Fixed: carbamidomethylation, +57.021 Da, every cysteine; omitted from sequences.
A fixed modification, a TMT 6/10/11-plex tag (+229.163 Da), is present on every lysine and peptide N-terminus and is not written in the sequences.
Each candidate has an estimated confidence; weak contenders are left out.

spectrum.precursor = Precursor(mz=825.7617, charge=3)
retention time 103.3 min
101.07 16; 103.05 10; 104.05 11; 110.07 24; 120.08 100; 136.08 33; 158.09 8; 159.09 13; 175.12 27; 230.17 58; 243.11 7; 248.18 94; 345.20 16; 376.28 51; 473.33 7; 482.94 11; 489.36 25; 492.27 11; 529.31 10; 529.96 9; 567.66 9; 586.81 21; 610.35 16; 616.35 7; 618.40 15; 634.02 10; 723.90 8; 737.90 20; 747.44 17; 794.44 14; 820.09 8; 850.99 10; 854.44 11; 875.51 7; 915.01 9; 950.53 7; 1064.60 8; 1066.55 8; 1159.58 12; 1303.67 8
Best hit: DLASLGRDDFTSLSMVLYSR [probable]
PTMs: only the fixed ones
Theoretical neutral mass: 2474.2678 Da
Mass error: -1.8 ppm
Share of listed intensity explained: 40%
Bonds covered: 5 of 19
Protein match: Vitamin D-binding protein (I7CT57)
Position in protein: 31-50
Neutral mass: 2474.263 Da
Peak identities: 104.05 Imm-M, 120.08 Imm-F, 136.08 Imm-Y, 158.09 y1-NH3, 175.12 y1, 230.17 intact tag, 345.20 b1, 586.81 b9++, 616.35 b4, 820.09 p-NH3+++, 854.44 b14++, 1303.67 y11

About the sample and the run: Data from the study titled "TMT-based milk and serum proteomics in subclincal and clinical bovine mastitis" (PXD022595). Taxon: Bos taurus. Recorded for this sample: material: serum. Cleavage enzyme: trypsin. The measurements were made on Q Exactive.